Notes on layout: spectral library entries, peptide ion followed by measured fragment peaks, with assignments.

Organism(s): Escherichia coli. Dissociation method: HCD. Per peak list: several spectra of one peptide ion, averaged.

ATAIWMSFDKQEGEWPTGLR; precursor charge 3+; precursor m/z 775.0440
171.113 <16> <int(GL)>,
173.092 <21> <b2>,
173.128 <13>,
175.119 <48> <y1>,
181.097 <27>,
183.149 <7>,
185.128 <14> <int(AI)>,
185.165 <9>,
197.128 <12>,
199.180 <8>,
201.123 <15>,
212.103 <22>,
215.139 <10>,
226.119 <100> <b3-18>,
229.118 <12>,
230.113 <20>,
244.129 <34> <b3>,
272.168 <13> <y5^2>,
288.203 <9> <y2>,
290.132 <10> <int(WM-28)>,
311.171 <18>,
318.126 <5> <int(WM)>,
329.219 <20> <a4>,
345.224 <10> <y3>,
357.214 <14> <b4>,
440.214 <16>,
446.272 <10> <y4>,
450.230 <11>,
499.300 <18>,
508.288 <19>,
526.295 <9> <y5-17>,
543.326 <86> <y5>,
570.337 <11>,
637.331 <18>,
650.836 <9> <y11^2>,
671.385 <19>,
729.406 <41> <y6>,
777.357 <10>,
793.421 <38>,
802.424 <15>,
825.397 <28> <y14^2>,
858.445 <11> <y7>,
890.919 <32>,
908.447 <43>,
915.465 <40> <y8>,
949.489 <8>,
961.473 <40>,
975.451 <15> <y16-17^2>,
979.484 <61>,
983.959 <45> <y16^2>,
987.493 <15>,
1040.500 <12> <y17^2>,
1044.511 <32> <y9>,
1076.522 <12>,
1092.564 <45>,
1155.547 <10> <y10-17>,
1172.566 <28> <y10>,
1221.608 <43>,
1300.662 <11> <y11>
Confidence: 99%